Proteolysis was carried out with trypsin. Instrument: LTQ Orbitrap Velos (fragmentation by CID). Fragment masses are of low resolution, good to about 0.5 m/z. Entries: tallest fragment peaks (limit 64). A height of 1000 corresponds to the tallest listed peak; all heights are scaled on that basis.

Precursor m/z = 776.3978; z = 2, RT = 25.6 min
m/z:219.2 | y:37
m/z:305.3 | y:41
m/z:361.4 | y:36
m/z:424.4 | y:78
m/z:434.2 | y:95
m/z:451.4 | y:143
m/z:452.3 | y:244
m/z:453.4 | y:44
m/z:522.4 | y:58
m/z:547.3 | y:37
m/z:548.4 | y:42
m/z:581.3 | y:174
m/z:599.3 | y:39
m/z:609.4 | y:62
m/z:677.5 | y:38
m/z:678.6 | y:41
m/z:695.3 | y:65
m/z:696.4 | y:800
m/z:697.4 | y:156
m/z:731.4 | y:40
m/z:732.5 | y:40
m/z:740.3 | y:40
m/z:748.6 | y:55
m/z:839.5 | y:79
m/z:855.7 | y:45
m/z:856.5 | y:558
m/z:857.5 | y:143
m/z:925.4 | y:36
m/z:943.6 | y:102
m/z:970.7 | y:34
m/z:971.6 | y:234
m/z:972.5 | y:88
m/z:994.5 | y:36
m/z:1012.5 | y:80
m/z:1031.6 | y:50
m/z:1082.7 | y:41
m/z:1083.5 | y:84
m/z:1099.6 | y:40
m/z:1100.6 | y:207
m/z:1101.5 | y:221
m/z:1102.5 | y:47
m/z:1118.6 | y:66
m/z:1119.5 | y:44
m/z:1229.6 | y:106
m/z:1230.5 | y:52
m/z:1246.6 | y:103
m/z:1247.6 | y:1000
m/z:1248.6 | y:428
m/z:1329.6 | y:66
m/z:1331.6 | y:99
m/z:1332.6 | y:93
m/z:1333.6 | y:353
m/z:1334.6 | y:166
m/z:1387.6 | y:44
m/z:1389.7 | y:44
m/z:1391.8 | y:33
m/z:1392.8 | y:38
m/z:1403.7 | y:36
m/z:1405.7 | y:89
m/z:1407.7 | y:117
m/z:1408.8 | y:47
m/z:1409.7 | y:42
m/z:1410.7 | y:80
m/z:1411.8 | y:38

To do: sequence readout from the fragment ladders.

For the precursor at m/z 776.3978 in charge state 2+, the neutral mass is 1550.781 Da.

y ladder (C-terminus first), start = water + proton (19.018):
y1 451.4: +432.4 = K(+304.21)
y2 522.4: +71.0 = A
y3 609.4: +87.0 = S
y5 856.5: +247.1 = a mass that would fit C(+57.02) + S
y6 971.6: +115.1 = D
y7 1100.6: +129.0 = E
Remainder from the last y ion to MH+: 451.2 = F with the terminal +304.21

In the b series, reading runs from the N-terminus and begins at a proton (1.007):
b1 452.3: +451.3 = F with the terminal +304.21
b2 581.3: +129.0 = E
b? 943.6: +362.3 = a gap, not read here
b? 1101.5: +157.9 = a mass that would fit A + S, or G + T
Delta mass, final b ion to full peptide (MH+ minus water): 432.3 = K(+304.21)

From these steps alone: [iTRAQ8plex]-FED[247.1]SAK[iTRAQ8plex].

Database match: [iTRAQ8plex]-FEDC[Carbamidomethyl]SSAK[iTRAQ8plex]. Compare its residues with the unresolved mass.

247.1: C[Carbamidomethyl]S, 247.063 by calculation
The peptide's calculated mass is 1550.786 Da.

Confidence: almost certain, 99%
Matched peaks:
mz,ion
424.4,a1
451.4,y1
452.3,b1
453.4,b1 13C
522.4,y2
581.3,b2
609.4,y3
696.4,b3 or y4
839.5,y5-NH3
856.5,y5
857.5,y5 13C
925.4,b5-H2O
943.6,b5
971.6,y6
972.5,y6 13C
1012.5,b6-H2O
1082.7,y7-H2O
1083.5,b7-H2O or y7-NH3
1100.6,y7
1101.5,b7
1102.5,b7 13C